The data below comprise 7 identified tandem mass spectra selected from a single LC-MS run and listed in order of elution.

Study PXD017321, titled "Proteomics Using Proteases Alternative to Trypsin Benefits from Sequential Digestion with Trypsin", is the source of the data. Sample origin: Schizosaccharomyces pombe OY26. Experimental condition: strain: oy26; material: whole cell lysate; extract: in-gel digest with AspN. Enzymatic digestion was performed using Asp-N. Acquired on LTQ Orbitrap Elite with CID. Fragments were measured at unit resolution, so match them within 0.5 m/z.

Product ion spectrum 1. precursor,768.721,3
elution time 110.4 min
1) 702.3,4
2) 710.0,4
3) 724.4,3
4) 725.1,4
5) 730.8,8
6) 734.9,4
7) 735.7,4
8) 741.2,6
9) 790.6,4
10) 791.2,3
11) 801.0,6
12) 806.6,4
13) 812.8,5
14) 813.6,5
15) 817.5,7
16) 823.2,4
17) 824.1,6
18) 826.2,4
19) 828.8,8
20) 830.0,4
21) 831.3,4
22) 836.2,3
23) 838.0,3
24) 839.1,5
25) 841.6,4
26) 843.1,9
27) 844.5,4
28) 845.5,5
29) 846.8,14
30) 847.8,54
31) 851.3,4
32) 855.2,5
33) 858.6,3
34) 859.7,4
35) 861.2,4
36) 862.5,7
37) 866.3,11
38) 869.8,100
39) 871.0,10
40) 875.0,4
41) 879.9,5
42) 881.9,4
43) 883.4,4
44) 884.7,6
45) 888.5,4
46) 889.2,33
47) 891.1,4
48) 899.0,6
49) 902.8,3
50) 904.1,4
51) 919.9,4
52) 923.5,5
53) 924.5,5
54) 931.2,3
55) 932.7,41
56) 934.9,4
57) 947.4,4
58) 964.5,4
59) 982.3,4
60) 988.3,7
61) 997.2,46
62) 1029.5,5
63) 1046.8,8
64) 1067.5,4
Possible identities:
1. DPVESPVVGIIMGSDSDLSKMK (0.90)
Ions assigned:
1) 702.3,4 = ?
2) 710.0,4 = ?
3) 724.4,3 = b7
4) 725.1,4 = ?
5) 730.8,8 = ?
6) 734.9,4 = ?
7) 735.7,4 = ?
8) 741.2,6 = ?
9) 790.6,4 = ?
10) 791.2,3 = ?
11) 801.0,6 = ?
12) 806.6,4 = ?
13) 812.8,5 = ?
14) 813.6,5 = ?
15) 817.5,7 = ?
16) 823.2,4 = ?
17) 824.1,6 = ?
18) 826.2,4 = ?
19) 828.8,8 = ?
20) 830.0,4 = ?
21) 831.3,4 = ?
22) 836.2,3 = ?
23) 838.0,3 = ?
24) 839.1,5 = ?
25) 841.6,4 = ?
26) 843.1,9 = ?
27) 844.5,4 = ?
28) 845.5,5 = ?
29) 846.8,14 = ?
30) 847.8,54 = ?
31) 851.3,4 = ?
32) 855.2,5 = ?
33) 858.6,3 = ?
34) 859.7,4 = ?
35) 861.2,4 = ?
36) 862.5,7 = ?
37) 866.3,11 = ?
38) 869.8,100 = ?
39) 871.0,10 = ?
40) 875.0,4 = ?
41) 879.9,5 = ?
42) 881.9,4 = ?
43) 883.4,4 = ?
44) 884.7,6 = ?
45) 888.5,4 = ?
46) 889.2,33 = y17^2
47) 891.1,4 = ?
48) 899.0,6 = ?
49) 902.8,3 = ?
50) 904.1,4 = ?
51) 919.9,4 = ?
52) 923.5,5 = ?
53) 924.5,5 = ?
54) 931.2,3 = ?
55) 932.7,41 = y18^2
56) 934.9,4 = ?
57) 947.4,4 = ?
58) 964.5,4 = ?
59) 982.3,4 = ?
60) 988.3,7 = ?
61) 997.2,46 = y19^2
62) 1029.5,5 = ?
63) 1046.8,8 = ?
64) 1067.5,4 = y10

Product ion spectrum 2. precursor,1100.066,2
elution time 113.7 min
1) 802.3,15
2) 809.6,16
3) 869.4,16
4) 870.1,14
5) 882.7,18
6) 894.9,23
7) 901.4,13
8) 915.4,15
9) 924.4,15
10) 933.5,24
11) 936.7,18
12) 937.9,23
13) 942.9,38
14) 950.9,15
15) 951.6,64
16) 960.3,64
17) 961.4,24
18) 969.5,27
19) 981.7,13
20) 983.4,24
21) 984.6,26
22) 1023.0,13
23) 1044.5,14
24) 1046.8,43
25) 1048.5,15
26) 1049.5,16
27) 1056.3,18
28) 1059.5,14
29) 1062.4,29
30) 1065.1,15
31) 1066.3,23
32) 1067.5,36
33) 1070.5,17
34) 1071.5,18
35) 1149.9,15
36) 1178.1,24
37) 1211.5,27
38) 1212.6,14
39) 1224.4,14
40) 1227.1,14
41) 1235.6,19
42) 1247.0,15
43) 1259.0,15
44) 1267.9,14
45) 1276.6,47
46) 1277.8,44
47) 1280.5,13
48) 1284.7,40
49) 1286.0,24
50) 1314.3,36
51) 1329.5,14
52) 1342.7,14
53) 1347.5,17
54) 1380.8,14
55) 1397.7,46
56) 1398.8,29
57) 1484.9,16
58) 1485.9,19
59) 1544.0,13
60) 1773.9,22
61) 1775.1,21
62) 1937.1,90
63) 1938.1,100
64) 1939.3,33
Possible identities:
1. DVLKNSGPATTSLLSSTTYPF (0.90)
Ions assigned:
1) 802.3,15 = y7
2) 809.6,16 = ?
3) 869.4,16 = ?
4) 870.1,14 = ?
5) 882.7,18 = b9
6) 894.9,23 = ?
7) 901.4,13 = ?
8) 915.4,15 = y8
9) 924.4,15 = ?
10) 933.5,24 = ?
11) 936.7,18 = y18^2
12) 937.9,23 = ?
13) 942.9,38 = ?
14) 950.9,15 = ?
15) 951.6,64 = ?
16) 960.3,64 = ?
17) 961.4,24 = ?
18) 969.5,27 = ?
19) 981.7,13 = ?
20) 983.4,24 = b10
21) 984.6,26 = ?
22) 1023.0,13 = ?
23) 1044.5,14 = ?
24) 1046.8,43 = ?
25) 1048.5,15 = ?
26) 1049.5,16 = ?
27) 1056.3,18 = ?
28) 1059.5,14 = ?
29) 1062.4,29 = ?
30) 1065.1,15 = ?
31) 1066.3,23 = ?
32) 1067.5,36 = ?
33) 1070.5,17 = ?
34) 1071.5,18 = ?
35) 1149.9,15 = ?
36) 1178.1,24 = ?
37) 1211.5,27 = ?
38) 1212.6,14 = ?
39) 1224.4,14 = ?
40) 1227.1,14 = ?
41) 1235.6,19 = ?
42) 1247.0,15 = ?
43) 1259.0,15 = ?
44) 1267.9,14 = ?
45) 1276.6,47 = ?
46) 1277.8,44 = ?
47) 1280.5,13 = ?
48) 1284.7,40 = b13
49) 1286.0,24 = ?
50) 1314.3,36 = ?
51) 1329.5,14 = ?
52) 1342.7,14 = ?
53) 1347.5,17 = ?
54) 1380.8,14 = b14-NH3
55) 1397.7,46 = b14
56) 1398.8,29 = b14+i
57) 1484.9,16 = b15
58) 1485.9,19 = y14
59) 1544.0,13 = ?
60) 1773.9,22 = b18
61) 1775.1,21 = b18+i
62) 1937.1,90 = b19
63) 1938.1,100 = b19+i
64) 1939.3,33 = ?

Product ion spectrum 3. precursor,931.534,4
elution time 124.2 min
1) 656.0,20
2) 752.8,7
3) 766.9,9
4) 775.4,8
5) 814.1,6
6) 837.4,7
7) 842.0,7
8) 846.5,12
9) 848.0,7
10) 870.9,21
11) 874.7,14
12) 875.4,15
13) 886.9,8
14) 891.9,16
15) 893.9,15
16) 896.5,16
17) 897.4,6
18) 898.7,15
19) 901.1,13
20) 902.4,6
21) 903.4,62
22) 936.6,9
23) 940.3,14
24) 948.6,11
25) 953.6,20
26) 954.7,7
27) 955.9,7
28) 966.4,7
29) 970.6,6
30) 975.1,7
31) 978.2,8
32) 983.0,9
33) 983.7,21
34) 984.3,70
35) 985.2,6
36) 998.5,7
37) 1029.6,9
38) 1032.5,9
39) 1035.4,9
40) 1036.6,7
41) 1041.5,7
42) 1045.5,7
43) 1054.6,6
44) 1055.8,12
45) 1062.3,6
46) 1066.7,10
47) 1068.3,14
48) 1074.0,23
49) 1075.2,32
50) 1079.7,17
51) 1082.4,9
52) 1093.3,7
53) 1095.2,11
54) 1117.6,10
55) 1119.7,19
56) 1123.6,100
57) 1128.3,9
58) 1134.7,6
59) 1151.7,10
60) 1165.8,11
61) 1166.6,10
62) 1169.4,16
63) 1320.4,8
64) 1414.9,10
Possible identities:
1. DLKFGVDARASLLTGVDTLARAVSVTLGPKGRNVLI (0.90)
Ions assigned:
1) 656.0,20 = y19^3
2) 752.8,7 = ?
3) 766.9,9 = ?
4) 775.4,8 = b7
5) 814.1,6 = ?
6) 837.4,7 = ?
7) 842.0,7 = ?
8) 846.5,12 = b8
9) 848.0,7 = ?
10) 870.9,21 = ?
11) 874.7,14 = ?
12) 875.4,15 = ?
13) 886.9,8 = ?
14) 891.9,16 = ?
15) 893.9,15 = ?
16) 896.5,16 = y8
17) 897.4,6 = y8+i
18) 898.7,15 = ?
19) 901.1,13 = ?
20) 902.4,6 = ?
21) 903.4,62 = ?
22) 936.6,9 = y9-NH3
23) 940.3,14 = ?
24) 948.6,11 = ?
25) 953.6,20 = y9
26) 954.7,7 = y9+i
27) 955.9,7 = ?
28) 966.4,7 = ?
29) 970.6,6 = ?
30) 975.1,7 = ?
31) 978.2,8 = ?
32) 983.0,9 = y19^2
33) 983.7,21 = ?
34) 984.3,70 = ?
35) 985.2,6 = ?
36) 998.5,7 = ?
37) 1029.6,9 = ?
38) 1032.5,9 = ?
39) 1035.4,9 = ?
40) 1036.6,7 = ?
41) 1041.5,7 = ?
42) 1045.5,7 = a10
43) 1054.6,6 = ?
44) 1055.8,12 = ?
45) 1062.3,6 = ?
46) 1066.7,10 = y10
47) 1068.3,14 = ?
48) 1074.0,23 = ?
49) 1075.2,32 = ?
50) 1079.7,17 = ?
51) 1082.4,9 = ?
52) 1093.3,7 = ?
53) 1095.2,11 = ?
54) 1117.6,10 = ?
55) 1119.7,19 = ?
56) 1123.6,100 = ?
57) 1128.3,9 = ?
58) 1134.7,6 = ?
59) 1151.7,10 = ?
60) 1165.8,11 = y34^3
61) 1166.6,10 = ?
62) 1169.4,16 = y23^2
63) 1320.4,8 = b26-H2O^2
64) 1414.9,10 = ?

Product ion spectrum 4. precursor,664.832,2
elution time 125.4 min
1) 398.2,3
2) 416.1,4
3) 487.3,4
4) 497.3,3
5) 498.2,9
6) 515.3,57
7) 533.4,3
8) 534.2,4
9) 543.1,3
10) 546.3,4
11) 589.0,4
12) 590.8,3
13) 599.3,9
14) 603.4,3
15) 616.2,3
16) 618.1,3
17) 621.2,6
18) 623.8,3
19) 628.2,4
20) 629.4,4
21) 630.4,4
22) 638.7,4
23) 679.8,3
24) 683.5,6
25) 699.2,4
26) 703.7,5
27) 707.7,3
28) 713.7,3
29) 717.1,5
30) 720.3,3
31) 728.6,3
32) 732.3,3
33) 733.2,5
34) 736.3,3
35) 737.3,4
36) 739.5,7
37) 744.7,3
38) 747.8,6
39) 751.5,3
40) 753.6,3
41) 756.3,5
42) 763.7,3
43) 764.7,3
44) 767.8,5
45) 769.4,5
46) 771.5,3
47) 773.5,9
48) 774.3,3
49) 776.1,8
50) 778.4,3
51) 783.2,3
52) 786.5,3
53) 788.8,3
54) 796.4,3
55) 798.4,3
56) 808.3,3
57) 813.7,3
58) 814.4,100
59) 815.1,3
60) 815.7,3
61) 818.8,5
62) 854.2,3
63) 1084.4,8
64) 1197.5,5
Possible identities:
1. DVSNVPEDDLLI (0.90)
Ions assigned:
1) 398.2,3 = b4-H2O
2) 416.1,4 = b4
3) 487.3,4 = a5
4) 497.3,3 = b5-H2O
5) 498.2,9 = b5-NH3
6) 515.3,57 = b5
7) 533.4,3 = ?
8) 534.2,4 = ?
9) 543.1,3 = ?
10) 546.3,4 = ?
11) 589.0,4 = ?
12) 590.8,3 = ?
13) 599.3,9 = ?
14) 603.4,3 = ?
15) 616.2,3 = ?
16) 618.1,3 = ?
17) 621.2,6 = ?
18) 623.8,3 = ?
19) 628.2,4 = ?
20) 629.4,4 = ?
21) 630.4,4 = ?
22) 638.7,4 = ?
23) 679.8,3 = ?
24) 683.5,6 = ?
25) 699.2,4 = ?
26) 703.7,5 = ?
27) 707.7,3 = ?
28) 713.7,3 = ?
29) 717.1,5 = ?
30) 720.3,3 = ?
31) 728.6,3 = ?
32) 732.3,3 = ?
33) 733.2,5 = ?
34) 736.3,3 = ?
35) 737.3,4 = ?
36) 739.5,7 = ?
37) 744.7,3 = ?
38) 747.8,6 = ?
39) 751.5,3 = ?
40) 753.6,3 = ?
41) 756.3,5 = ?
42) 763.7,3 = ?
43) 764.7,3 = ?
44) 767.8,5 = ?
45) 769.4,5 = ?
46) 771.5,3 = ?
47) 773.5,9 = ?
48) 774.3,3 = ?
49) 776.1,8 = ?
50) 778.4,3 = ?
51) 783.2,3 = ?
52) 786.5,3 = ?
53) 788.8,3 = ?
54) 796.4,3 = y7-H2O
55) 798.4,3 = ?
56) 808.3,3 = ?
57) 813.7,3 = ?
58) 814.4,100 = y7
59) 815.1,3 = ?
60) 815.7,3 = ?
61) 818.8,5 = ?
62) 854.2,3 = ?
63) 1084.4,8 = b10
64) 1197.5,5 = b11

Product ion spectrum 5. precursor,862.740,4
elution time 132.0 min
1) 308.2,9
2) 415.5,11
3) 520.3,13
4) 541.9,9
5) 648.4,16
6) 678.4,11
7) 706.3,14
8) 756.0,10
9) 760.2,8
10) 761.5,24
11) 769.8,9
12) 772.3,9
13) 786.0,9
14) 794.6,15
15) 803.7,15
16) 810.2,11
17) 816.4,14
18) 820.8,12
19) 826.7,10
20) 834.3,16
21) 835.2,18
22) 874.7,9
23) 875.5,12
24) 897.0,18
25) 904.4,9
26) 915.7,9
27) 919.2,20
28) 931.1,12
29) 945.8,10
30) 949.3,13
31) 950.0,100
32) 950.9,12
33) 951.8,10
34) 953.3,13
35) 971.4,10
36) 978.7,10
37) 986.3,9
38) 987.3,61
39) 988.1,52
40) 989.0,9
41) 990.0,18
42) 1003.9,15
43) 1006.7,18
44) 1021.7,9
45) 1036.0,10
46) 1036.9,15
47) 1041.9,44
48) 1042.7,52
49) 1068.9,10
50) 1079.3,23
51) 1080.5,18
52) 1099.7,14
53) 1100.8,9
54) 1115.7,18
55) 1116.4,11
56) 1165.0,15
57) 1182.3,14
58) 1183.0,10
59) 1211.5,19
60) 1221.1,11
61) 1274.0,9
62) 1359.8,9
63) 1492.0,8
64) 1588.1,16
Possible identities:
1. DPIYLGTMLRLFAEKIPVFQKILLKPSTES (0.90)
Ions assigned:
1) 308.2,9 = b3-H2O
2) 415.5,11 = ?
3) 520.3,13 = y5
4) 541.9,9 = ?
5) 648.4,16 = y6
6) 678.4,11 = ?
7) 706.3,14 = ?
8) 756.0,10 = ?
9) 760.2,8 = ?
10) 761.5,24 = y7
11) 769.8,9 = ?
12) 772.3,9 = ?
13) 786.0,9 = ?
14) 794.6,15 = ?
15) 803.7,15 = ?
16) 810.2,11 = ?
17) 816.4,14 = ?
18) 820.8,12 = ?
19) 826.7,10 = ?
20) 834.3,16 = ?
21) 835.2,18 = ?
22) 874.7,9 = y8
23) 875.5,12 = ?
24) 897.0,18 = ?
25) 904.4,9 = ?
26) 915.7,9 = ?
27) 919.2,20 = ?
28) 931.1,12 = ?
29) 945.8,10 = ?
30) 949.3,13 = ?
31) 950.0,100 = y25^3
32) 950.9,12 = ?
33) 951.8,10 = ?
34) 953.3,13 = ?
35) 971.4,10 = ?
36) 978.7,10 = ?
37) 986.3,9 = ?
38) 987.3,61 = y26^3 or y9
39) 988.1,52 = ?
40) 989.0,9 = ?
41) 990.0,18 = ?
42) 1003.9,15 = ?
43) 1006.7,18 = ?
44) 1021.7,9 = ?
45) 1036.0,10 = ?
46) 1036.9,15 = ?
47) 1041.9,44 = y27^3
48) 1042.7,52 = ?
49) 1068.9,10 = ?
50) 1079.3,23 = ?
51) 1080.5,18 = ?
52) 1099.7,14 = ?
53) 1100.8,9 = ?
54) 1115.7,18 = y10
55) 1116.4,11 = ?
56) 1165.0,15 = ?
57) 1182.3,14 = ?
58) 1183.0,10 = ?
59) 1211.5,19 = ?
60) 1221.1,11 = ?
61) 1274.0,9 = ?
62) 1359.8,9 = ?
63) 1492.0,8 = b13
64) 1588.1,16 = ?

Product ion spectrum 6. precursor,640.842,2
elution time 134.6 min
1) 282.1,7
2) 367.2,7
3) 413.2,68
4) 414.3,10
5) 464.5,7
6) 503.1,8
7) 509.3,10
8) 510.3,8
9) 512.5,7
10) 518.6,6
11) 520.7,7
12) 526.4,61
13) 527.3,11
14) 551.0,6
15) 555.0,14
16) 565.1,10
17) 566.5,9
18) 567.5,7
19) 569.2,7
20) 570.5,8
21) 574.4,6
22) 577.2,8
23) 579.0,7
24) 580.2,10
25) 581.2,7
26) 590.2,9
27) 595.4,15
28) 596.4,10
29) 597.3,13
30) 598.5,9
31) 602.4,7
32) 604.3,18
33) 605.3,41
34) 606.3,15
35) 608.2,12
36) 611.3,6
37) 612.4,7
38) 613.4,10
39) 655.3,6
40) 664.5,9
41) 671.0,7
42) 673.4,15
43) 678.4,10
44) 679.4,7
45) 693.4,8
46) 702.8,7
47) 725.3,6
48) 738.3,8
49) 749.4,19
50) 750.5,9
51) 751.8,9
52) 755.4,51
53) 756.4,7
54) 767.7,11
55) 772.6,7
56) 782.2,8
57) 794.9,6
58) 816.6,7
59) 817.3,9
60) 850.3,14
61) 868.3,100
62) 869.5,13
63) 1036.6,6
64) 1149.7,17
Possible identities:
1. DYVTEFIPALL (0.99)
Ions assigned:
1) 282.1,7 = ?
2) 367.2,7 = ?
3) 413.2,68 = y4
4) 414.3,10 = y4+i
5) 464.5,7 = ?
6) 503.1,8 = ?
7) 509.3,10 = ?
8) 510.3,8 = ?
9) 512.5,7 = ?
10) 518.6,6 = ?
11) 520.7,7 = ?
12) 526.4,61 = y5
13) 527.3,11 = y5+i
14) 551.0,6 = ?
15) 555.0,14 = ?
16) 565.1,10 = ?
17) 566.5,9 = ?
18) 567.5,7 = ?
19) 569.2,7 = ?
20) 570.5,8 = ?
21) 574.4,6 = ?
22) 577.2,8 = ?
23) 579.0,7 = ?
24) 580.2,10 = a5
25) 581.2,7 = ?
26) 590.2,9 = b5-H2O
27) 595.4,15 = ?
28) 596.4,10 = ?
29) 597.3,13 = ?
30) 598.5,9 = ?
31) 602.4,7 = ?
32) 604.3,18 = ?
33) 605.3,41 = ?
34) 606.3,15 = ?
35) 608.2,12 = b5
36) 611.3,6 = ?
37) 612.4,7 = ?
38) 613.4,10 = ?
39) 655.3,6 = ?
40) 664.5,9 = ?
41) 671.0,7 = ?
42) 673.4,15 = y6
43) 678.4,10 = ?
44) 679.4,7 = ?
45) 693.4,8 = ?
46) 702.8,7 = ?
47) 725.3,6 = ?
48) 738.3,8 = b6-NH3
49) 749.4,19 = ?
50) 750.5,9 = ?
51) 751.8,9 = ?
52) 755.4,51 = b6
53) 756.4,7 = b6+i
54) 767.7,11 = ?
55) 772.6,7 = ?
56) 782.2,8 = ?
57) 794.9,6 = ?
58) 816.6,7 = ?
59) 817.3,9 = ?
60) 850.3,14 = b7-H2O
61) 868.3,100 = b7
62) 869.5,13 = b7+i
63) 1036.6,6 = ?
64) 1149.7,17 = b10

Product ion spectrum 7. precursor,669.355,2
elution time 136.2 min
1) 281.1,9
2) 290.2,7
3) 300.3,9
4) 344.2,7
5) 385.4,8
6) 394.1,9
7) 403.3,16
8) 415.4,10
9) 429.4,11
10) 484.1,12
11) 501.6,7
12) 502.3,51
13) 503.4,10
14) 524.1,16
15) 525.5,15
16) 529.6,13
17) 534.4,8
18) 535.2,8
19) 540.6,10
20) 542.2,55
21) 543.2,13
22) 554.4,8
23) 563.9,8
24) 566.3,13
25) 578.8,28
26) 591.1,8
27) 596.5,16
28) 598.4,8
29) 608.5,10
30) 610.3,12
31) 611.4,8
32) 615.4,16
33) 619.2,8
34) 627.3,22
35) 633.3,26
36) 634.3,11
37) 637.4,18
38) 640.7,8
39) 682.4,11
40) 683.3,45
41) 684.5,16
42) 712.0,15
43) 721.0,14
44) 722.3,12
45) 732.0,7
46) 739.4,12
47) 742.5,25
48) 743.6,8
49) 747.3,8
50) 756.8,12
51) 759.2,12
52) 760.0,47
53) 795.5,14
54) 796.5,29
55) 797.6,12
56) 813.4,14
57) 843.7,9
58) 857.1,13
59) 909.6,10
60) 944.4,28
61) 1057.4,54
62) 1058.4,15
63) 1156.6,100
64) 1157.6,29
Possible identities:
1. DAIELLSAMLVY (0.99)
Ions assigned:
1) 281.1,9 = y2
2) 290.2,7 = ?
3) 300.3,9 = b3
4) 344.2,7 = ?
5) 385.4,8 = ?
6) 394.1,9 = y3
7) 403.3,16 = ?
8) 415.4,10 = ?
9) 429.4,11 = ?
10) 484.1,12 = ?
11) 501.6,7 = ?
12) 502.3,51 = ?
13) 503.4,10 = ?
14) 524.1,16 = b5-H2O
15) 525.5,15 = ?
16) 529.6,13 = ?
17) 534.4,8 = ?
18) 535.2,8 = ?
19) 540.6,10 = ?
20) 542.2,55 = b5
21) 543.2,13 = b5+i
22) 554.4,8 = ?
23) 563.9,8 = ?
24) 566.3,13 = ?
25) 578.8,28 = ?
26) 591.1,8 = ?
27) 596.5,16 = y5
28) 598.4,8 = ?
29) 608.5,10 = ?
30) 610.3,12 = ?
31) 611.4,8 = ?
32) 615.4,16 = ?
33) 619.2,8 = ?
34) 627.3,22 = ?
35) 633.3,26 = ?
36) 634.3,11 = ?
37) 637.4,18 = b6-H2O
38) 640.7,8 = ?
39) 682.4,11 = ?
40) 683.3,45 = y6
41) 684.5,16 = y6+i
42) 712.0,15 = ?
43) 721.0,14 = ?
44) 722.3,12 = ?
45) 732.0,7 = ?
46) 739.4,12 = ?
47) 742.5,25 = b7
48) 743.6,8 = b7+i
49) 747.3,8 = ?
50) 756.8,12 = ?
51) 759.2,12 = ?
52) 760.0,47 = ?
53) 795.5,14 = b8-H2O
54) 796.5,29 = y7
55) 797.6,12 = y7+i
56) 813.4,14 = b8
57) 843.7,9 = ?
58) 857.1,13 = ?
59) 909.6,10 = y8
60) 944.4,28 = b9
61) 1057.4,54 = b10
62) 1058.4,15 = b10+i
63) 1156.6,100 = b11
64) 1157.6,29 = b11+i